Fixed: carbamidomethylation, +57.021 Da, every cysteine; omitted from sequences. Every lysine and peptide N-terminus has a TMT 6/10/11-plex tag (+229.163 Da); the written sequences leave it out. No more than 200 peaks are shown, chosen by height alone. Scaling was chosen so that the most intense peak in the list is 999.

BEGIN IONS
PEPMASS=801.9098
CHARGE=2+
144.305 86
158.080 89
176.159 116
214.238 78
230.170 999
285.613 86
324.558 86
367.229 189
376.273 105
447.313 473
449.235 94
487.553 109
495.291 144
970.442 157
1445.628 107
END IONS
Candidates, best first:
1. HQCWEADAK, 99%
Mods: only the fixed ones | Calculated mass: 1601.8026 Da | Bonds covered: 5 of 8 | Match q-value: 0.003
Assignments:
* 230.170 = whole tag
* 447.313 = y2+
* 367.229 = b1+
* 970.442 = b5+
* 495.291 = b2+
* 376.273 = y1+

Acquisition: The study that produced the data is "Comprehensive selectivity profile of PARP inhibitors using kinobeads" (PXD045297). The material is from Homo sapiens. Enzymatic digestion was performed using trypsin.